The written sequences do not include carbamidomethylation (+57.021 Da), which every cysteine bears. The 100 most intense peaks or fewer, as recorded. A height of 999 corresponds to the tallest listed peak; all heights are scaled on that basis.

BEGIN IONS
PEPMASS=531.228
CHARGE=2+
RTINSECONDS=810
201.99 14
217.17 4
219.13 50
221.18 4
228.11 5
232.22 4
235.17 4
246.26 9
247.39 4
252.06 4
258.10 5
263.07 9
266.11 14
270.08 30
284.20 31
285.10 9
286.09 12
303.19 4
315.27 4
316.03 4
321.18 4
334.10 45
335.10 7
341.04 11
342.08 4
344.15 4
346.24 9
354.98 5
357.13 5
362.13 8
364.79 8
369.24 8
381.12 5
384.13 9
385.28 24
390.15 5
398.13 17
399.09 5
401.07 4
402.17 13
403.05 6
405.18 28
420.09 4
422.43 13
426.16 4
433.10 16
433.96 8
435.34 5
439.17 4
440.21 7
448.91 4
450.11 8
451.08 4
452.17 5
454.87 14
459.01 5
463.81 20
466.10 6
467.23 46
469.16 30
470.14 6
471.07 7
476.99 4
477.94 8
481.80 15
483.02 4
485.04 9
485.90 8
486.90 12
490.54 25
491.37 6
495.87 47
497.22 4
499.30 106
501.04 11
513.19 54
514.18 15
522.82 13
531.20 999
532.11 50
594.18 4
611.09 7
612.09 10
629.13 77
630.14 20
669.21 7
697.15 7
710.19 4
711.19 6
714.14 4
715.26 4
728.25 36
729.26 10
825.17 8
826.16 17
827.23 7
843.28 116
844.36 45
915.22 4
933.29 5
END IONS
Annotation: 284.20 -> y2 | 398.13 -> y3 | 469.16 -> y4 | 629.13 -> y5 | 728.25 -> y6 | 843.28 -> y7 | 495.87 -> y8++ | 219.13 -> b2 | 334.10 -> b3 | 433.10 -> b4 | 915.22 -> b8 | 266.11 -> y2-H2O | 381.12 -> y3-NH3 | 452.17 -> y4-NH3 | 201.99 -> b2-NH3 | 316.03 -> b3-H2O | 399.09 -> y3 M+1 | 470.14 -> y4 M+1 | 630.14 -> y5 M+1 | 729.26 -> y6 M+1 | 844.36 -> y7 M+1
Proposed sequence: AM(+15.99)DVCANHK
ID confidence: confident
Also possible: none close
Explained intensity: 24%
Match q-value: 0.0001
From protein: Uncharacterized protein YfmG (yfmG, O34722)
Position in protein: 109-117
Precursor neutral mass: 1060.441 Da

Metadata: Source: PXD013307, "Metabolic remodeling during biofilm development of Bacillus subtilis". This one is from Bacillus subtilis subsp. subtilis NCIB 3610 = ATCC 6051 = DSM 10. Sample conditions: strain: NCIB 3610; material: pellicle biofilm cells; time: 32 h. Proteins were proteolysed with trypsin. These are HCD spectra. Fragment masses are of low resolution, good to about 0.5 m/z.